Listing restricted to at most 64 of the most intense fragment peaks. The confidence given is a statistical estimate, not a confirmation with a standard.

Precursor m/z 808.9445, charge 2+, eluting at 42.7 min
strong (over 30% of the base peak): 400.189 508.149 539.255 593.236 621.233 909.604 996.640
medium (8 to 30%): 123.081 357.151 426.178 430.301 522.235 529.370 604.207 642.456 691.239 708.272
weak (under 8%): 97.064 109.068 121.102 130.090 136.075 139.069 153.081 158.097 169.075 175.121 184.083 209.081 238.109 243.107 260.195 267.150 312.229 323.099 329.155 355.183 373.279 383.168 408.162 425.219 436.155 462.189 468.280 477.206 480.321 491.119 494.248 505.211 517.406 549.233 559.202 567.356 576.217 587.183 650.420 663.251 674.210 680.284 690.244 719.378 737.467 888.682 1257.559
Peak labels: y2 (260.195), y3 (373.279), y4 (430.301), y5 (529.370), y6 (642.456), y9 (909.604), y10 (996.640), b3 (243.107), b4 (357.151), b5 (508.149), b6 (621.233), b7 (708.272), b5-NH3 (491.119), b6-NH3 (604.207), b7-H2O (690.244), b7-NH3 (691.239), a4 (329.155), a6 (593.236), VIV internal (312.229)
Interpretation: NAGNC[+47.9847]LSPAVIVGLLK
Confidence in the match: highly likely, 90%
Mods: trioxidation on C5
Chemical formula: C69H121N19O23S
Explained intensity: 61%
Source protein: D-3-phosphoglycerate dehydrogenase (PHGDH, O43175)
Residues: 365-380
Organism: Homo sapiens
Neutral mass: 1615.874 Da
Stretches of unproven order: N1-G3, P8-V10, L15-K16

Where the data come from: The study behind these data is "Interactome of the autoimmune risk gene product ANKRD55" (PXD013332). The analysed material came from Homo sapiens. Proteolytic enzyme: trypsin. Fragmented using CID.